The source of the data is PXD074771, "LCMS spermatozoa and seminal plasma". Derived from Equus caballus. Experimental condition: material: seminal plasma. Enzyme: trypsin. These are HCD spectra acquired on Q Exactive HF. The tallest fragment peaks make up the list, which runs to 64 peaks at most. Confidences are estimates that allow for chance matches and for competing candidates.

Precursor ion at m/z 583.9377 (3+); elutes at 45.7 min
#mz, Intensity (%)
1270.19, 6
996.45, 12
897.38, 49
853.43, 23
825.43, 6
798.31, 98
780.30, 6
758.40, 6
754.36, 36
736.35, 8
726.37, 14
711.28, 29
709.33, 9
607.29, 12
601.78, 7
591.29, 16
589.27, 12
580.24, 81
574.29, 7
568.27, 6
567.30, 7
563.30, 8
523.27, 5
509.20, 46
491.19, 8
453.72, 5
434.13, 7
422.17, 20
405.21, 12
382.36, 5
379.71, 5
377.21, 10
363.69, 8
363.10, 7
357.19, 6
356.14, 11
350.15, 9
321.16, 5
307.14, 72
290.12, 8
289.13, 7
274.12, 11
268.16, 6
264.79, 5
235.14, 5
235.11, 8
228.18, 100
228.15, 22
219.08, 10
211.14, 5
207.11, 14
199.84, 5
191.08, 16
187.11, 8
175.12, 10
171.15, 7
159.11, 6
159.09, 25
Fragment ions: y2+ +C[Carbamidomethyl]K at 307.14 | y3+ +D at 422.17 | y4+ +S at 509.20 | y5+ +A at 580.24 | y6+ +M at 711.28 | y6++ at 356.14 | y7+ +S at 798.31 | y8+ +V at 897.38 | y9+ +V at 996.45 | b2+ +FS at 235.11 | b4+ +GL at 405.21 | b5+ +W at 591.29 | b6+ +Y at 754.36 | b7+ +V at 853.43 | y2-H2O+ at 289.13 | y2-NH3+ at 290.12 | y4-H2O+ at 491.19 | y7-H2O+ at 780.30 | b3-H2O+ at 274.12 | b6-H2O+ at 736.35 | a2+ at 207.11 | a5+ at 563.30 | a7+ at 825.43 | int(VS-CO) at 159.11 | int(VS) at 187.11 | int(SM-CO) at 191.08 | int(SM) at 219.08 | int(WY) at 350.15 | int(GLW) at 357.19 | int(SDC[Carbamidomethyl]) at 363.10 | int(ASDC[Carbamidomethyl]) at 434.13 | W immonium at 159.09
Putative IDs:
1) FSGLWYVVSMASDC[Carbamidomethyl]K	99%
PTMs: carbamidomethylation on C14
Calculated mass: 1748.7902 Da
Matched intensity: 70%
Bonds covered: 11 of 14
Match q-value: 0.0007
Protein's organism: Equus caballus
Cleavage: one end was not made by the enzyme
Residues the ladder does not order: F1-S2, G3-L4, C14-K15